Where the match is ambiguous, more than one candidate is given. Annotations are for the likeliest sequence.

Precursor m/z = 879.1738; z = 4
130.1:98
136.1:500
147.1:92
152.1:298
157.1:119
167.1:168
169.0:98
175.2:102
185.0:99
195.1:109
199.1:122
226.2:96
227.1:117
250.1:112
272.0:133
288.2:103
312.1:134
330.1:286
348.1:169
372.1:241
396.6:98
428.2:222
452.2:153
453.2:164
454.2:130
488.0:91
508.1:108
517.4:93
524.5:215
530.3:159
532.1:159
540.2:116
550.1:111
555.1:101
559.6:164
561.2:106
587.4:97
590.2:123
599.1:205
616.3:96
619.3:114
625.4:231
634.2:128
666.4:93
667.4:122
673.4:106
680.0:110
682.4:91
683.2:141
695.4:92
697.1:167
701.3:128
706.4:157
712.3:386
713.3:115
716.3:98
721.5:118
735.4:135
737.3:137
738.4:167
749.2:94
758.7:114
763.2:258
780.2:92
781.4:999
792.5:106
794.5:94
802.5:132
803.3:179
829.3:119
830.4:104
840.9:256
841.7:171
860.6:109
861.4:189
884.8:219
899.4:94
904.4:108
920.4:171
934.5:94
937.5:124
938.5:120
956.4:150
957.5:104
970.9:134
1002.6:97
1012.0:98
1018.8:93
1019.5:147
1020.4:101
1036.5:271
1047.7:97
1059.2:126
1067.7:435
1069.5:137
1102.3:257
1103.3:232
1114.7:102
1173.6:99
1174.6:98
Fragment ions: no assignments
Possible sequences: no peptide assigned
Precursor neutral mass: 3512.666 Da

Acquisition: The analysed material came from Mus musculus. MS/MS acquired on Orbitrap Fusion Lumos. The fragment scans are low resolution (about ±0.5 m/z).